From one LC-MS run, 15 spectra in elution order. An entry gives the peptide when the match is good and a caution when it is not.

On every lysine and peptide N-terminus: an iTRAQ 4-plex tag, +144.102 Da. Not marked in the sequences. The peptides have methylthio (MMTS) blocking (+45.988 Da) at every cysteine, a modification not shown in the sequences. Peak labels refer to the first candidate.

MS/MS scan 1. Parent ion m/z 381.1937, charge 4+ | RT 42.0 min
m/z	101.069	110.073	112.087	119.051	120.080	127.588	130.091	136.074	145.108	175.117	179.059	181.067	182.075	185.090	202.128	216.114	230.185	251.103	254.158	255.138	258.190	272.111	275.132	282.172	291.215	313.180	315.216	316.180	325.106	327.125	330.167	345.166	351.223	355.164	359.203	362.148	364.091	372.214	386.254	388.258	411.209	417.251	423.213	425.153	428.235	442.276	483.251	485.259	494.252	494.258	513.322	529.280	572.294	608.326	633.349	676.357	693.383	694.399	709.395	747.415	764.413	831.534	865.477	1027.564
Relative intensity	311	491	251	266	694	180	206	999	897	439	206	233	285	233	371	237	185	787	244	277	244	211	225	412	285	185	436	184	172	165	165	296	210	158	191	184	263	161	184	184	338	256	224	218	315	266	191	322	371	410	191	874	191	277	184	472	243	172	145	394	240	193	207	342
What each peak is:
110.073  imm H
112.087  imm R-17
120.080  imm F
136.074  imm Y
175.117  y1
282.172  b1
351.223  a2
428.235  y3-17
494.252  b3
529.280  y4-17
572.294  y9(2+)
676.357  y5-17
693.383  y5
764.413  y6
865.477  y7
First choice: HPDYTAFTNRR (likely)

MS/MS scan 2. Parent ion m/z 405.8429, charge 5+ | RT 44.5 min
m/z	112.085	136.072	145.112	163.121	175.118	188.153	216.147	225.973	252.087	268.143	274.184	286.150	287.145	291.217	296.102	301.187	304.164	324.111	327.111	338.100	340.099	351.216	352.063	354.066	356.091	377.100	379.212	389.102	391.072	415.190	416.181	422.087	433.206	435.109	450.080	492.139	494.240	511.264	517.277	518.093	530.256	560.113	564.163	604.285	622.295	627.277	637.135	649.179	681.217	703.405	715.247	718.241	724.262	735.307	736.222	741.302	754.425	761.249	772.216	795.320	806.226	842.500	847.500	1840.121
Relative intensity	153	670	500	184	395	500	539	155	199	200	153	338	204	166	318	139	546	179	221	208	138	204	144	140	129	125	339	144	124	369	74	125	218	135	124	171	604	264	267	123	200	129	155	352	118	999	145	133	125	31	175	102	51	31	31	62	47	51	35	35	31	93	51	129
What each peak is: none
First choice: no peptide assigned

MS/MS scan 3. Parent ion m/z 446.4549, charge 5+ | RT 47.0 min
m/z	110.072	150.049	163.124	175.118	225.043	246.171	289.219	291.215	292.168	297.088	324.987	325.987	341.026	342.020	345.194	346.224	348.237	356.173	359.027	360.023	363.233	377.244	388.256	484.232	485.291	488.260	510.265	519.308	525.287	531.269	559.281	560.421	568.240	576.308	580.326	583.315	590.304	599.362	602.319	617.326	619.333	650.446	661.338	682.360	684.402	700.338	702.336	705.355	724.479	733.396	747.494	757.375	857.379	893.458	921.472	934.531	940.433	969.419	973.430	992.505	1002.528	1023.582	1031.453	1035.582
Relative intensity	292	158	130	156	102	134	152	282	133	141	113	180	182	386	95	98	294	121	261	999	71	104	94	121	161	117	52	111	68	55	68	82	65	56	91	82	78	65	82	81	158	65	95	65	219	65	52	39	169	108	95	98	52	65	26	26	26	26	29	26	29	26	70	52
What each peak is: none
First choice: no peptide assigned

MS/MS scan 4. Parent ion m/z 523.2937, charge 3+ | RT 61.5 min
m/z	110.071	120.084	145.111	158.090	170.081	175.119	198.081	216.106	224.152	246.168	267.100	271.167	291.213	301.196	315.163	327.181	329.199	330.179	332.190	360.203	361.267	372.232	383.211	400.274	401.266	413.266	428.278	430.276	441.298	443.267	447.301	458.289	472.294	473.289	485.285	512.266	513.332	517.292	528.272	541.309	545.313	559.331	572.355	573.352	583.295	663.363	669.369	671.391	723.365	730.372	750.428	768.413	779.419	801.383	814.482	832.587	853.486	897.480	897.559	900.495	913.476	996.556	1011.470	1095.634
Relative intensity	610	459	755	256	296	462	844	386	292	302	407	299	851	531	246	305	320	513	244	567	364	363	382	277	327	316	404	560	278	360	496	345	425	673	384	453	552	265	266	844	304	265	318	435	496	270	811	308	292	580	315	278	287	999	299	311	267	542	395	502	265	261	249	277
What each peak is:
120.084  imm F
145.111  cleaved tag
158.090  y1-17
175.119  y1
360.203  b2
473.289  b3
545.313  y3-17
572.355  b4
750.428  y5
897.480  y6
996.556  y7
1095.634  y8
First choice: SQIVVFSTDKR (likely)

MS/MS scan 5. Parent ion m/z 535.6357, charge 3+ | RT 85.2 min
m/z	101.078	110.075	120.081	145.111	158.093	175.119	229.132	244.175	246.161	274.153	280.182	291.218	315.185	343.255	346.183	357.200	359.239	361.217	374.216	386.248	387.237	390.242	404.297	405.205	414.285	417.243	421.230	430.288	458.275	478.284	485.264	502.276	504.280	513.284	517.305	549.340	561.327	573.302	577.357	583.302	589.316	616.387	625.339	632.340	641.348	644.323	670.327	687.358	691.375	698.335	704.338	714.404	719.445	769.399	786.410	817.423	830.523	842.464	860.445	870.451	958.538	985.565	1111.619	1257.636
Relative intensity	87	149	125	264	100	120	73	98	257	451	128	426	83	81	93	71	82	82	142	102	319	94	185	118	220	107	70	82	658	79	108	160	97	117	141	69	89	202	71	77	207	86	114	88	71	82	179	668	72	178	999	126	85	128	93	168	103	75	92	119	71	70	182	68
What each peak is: none
First choice: no confident match

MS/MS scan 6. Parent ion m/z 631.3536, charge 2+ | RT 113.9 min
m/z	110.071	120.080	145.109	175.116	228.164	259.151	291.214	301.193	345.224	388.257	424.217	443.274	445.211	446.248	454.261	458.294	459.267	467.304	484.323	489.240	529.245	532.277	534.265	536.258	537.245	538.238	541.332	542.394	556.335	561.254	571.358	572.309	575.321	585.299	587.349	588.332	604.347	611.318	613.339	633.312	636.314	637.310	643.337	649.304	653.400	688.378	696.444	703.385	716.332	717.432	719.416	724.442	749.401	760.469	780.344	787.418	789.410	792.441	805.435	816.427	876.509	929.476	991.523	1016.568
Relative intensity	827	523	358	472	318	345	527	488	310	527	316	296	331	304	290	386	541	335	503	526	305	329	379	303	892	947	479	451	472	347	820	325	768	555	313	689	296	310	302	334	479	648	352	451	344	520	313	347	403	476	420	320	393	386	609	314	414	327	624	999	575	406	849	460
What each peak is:
145.109  cleaved tag
175.116  y1
345.224  b2
633.312  y5-17
749.401  y6
1016.568  b8
First choice: VTPAVRTM(ox)AR (possible)

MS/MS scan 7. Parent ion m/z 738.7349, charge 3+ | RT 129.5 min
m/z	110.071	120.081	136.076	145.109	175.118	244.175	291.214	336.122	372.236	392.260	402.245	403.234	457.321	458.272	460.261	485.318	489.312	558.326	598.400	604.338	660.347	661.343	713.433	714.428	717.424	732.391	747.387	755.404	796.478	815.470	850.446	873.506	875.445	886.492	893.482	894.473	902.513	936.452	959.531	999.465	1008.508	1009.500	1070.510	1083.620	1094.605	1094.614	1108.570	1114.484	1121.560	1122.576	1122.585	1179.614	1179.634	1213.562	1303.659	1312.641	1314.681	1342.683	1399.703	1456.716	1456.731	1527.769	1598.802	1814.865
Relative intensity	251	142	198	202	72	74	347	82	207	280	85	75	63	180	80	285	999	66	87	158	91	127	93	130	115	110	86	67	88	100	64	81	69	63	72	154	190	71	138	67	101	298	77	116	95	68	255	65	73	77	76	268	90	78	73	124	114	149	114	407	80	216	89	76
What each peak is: none
First choice: unknown
Part of the spectrum fits: VVDGKDGYGYNAATDEYGDMFEMGVIDPTK, charge 5, m/z 738.76; its peaks: y1 291.214, y2 392.260, b3 458.272, y3 489.312, y4 604.338, y5 717.424, b6 902.513, b10 1342.683, b11 1456.731, b12 1527.769, b13 1598.802

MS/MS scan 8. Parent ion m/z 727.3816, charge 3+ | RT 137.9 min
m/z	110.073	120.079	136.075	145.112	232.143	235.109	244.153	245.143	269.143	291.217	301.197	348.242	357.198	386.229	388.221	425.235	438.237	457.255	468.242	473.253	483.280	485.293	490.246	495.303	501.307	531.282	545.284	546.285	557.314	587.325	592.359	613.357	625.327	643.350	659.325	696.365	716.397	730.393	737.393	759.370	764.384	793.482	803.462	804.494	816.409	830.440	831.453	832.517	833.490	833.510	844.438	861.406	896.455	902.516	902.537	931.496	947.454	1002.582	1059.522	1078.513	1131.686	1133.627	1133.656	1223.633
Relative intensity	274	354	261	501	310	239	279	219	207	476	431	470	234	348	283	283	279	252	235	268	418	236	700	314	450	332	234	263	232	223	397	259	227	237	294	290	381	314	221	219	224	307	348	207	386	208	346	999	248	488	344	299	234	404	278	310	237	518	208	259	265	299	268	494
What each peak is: none
First choice: no reliable match

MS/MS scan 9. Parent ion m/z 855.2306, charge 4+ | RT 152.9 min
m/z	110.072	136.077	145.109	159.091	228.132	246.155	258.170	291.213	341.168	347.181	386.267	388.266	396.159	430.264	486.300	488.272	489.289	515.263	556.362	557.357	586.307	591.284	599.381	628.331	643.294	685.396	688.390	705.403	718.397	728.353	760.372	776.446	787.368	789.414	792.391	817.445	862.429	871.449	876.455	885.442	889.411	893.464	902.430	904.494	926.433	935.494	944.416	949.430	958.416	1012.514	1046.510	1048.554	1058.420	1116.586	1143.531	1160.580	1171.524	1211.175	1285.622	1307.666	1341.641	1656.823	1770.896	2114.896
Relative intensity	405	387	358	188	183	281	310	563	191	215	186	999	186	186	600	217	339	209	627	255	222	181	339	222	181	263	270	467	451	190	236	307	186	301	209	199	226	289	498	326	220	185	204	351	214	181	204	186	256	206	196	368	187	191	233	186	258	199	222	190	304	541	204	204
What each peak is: none
First choice: unassigned

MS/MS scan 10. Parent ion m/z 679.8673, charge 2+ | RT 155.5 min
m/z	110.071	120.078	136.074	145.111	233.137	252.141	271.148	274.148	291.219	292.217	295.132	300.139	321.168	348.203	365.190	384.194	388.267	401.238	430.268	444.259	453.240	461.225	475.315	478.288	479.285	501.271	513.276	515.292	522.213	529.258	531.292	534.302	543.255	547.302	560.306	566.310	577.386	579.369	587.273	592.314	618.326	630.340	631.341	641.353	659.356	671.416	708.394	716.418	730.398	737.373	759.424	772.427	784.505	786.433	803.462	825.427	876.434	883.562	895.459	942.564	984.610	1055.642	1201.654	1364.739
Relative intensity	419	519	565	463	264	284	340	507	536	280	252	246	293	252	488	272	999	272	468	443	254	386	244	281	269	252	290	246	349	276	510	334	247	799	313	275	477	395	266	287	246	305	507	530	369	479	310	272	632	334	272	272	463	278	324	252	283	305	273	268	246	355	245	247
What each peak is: none
First choice: unidentified

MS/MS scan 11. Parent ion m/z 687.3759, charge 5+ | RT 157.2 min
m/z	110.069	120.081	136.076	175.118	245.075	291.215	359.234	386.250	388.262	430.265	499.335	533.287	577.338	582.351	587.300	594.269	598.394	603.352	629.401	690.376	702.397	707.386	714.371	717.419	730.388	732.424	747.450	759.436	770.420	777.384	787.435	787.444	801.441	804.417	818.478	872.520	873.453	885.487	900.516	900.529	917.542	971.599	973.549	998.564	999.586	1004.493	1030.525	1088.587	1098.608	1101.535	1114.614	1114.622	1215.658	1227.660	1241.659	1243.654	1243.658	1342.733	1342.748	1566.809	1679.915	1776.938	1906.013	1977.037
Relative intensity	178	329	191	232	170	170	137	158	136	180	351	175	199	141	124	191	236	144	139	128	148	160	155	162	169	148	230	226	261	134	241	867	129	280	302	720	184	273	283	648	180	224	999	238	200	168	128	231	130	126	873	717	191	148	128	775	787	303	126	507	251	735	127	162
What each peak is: none
First choice: unidentified
Part of the spectrum fits: RLQGMGLVDEVLAEPLGGAHRDPEAVFALAR, charge 5, m/z 687.18; its peaks: y1 175.118, y7 747.450, b6 787.435, b7 900.516, y9 973.549, b8 999.586, b9 1114.614, b10 1243.658, b11 1342.733, y15 1566.809, y19 1977.037

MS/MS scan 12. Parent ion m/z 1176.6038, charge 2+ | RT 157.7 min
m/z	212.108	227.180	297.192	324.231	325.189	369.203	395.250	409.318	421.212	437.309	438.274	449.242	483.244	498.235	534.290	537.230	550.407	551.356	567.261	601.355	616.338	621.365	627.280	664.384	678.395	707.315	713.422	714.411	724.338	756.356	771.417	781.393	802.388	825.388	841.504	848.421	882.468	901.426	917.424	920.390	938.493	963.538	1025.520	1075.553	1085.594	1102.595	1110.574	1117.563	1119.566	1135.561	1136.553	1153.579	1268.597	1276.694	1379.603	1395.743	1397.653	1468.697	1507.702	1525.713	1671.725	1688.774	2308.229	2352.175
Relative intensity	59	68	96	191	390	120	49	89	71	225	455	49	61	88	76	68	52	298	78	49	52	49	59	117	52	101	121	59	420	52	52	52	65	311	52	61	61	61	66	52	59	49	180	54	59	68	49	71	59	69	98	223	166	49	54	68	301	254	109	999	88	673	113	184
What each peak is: none
First choice: unassigned

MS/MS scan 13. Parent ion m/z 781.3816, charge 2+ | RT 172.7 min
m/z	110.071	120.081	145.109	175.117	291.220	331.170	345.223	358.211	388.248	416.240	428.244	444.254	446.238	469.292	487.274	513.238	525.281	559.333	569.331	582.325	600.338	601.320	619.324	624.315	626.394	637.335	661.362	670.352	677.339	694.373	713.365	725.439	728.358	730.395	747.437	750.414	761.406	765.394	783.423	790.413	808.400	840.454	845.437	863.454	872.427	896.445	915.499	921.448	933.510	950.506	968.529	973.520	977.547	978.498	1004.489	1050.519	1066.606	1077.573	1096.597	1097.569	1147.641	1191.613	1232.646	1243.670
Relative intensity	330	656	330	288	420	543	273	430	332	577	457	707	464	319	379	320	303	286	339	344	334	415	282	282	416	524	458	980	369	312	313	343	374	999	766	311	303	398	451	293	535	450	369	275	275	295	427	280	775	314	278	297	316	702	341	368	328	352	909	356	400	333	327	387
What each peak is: none
First choice: no reliable match

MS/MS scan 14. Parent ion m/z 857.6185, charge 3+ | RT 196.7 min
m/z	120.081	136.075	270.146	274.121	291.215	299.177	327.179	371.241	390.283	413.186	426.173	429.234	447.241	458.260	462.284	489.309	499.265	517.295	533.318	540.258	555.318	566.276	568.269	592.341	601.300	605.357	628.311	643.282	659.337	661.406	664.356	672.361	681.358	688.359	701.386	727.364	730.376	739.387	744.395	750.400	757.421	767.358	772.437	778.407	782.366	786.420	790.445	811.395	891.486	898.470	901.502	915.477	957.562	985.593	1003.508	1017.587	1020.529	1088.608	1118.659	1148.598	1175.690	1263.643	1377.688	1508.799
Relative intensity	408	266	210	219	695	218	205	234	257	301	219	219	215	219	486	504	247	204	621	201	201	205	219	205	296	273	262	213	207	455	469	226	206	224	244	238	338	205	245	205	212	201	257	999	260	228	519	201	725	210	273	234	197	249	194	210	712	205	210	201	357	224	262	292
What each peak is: none
First choice: not identified

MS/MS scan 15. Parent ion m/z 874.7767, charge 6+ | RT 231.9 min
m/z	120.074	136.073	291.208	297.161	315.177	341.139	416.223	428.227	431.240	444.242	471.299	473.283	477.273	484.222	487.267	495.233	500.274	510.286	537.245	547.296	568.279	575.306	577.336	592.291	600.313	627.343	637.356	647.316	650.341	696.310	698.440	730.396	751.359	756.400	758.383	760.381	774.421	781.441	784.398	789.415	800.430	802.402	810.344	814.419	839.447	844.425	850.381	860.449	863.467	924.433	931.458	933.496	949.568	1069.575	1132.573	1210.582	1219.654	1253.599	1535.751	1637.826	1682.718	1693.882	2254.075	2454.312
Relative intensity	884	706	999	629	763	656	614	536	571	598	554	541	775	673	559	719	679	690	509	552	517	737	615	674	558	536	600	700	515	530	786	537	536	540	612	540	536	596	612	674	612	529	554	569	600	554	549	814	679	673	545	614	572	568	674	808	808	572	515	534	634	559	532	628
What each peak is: none
First choice: not identified

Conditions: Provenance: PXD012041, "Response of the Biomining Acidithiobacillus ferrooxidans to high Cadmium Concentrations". The sample derives from Acidithiobacillus ferrooxidans ATCC 53993. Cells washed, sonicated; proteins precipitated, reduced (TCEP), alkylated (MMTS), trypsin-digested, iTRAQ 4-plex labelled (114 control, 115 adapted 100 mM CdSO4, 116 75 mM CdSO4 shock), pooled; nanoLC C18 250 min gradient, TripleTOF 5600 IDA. The peptides come from proteins digested with trypsin. Recorded on TripleTOF 5600.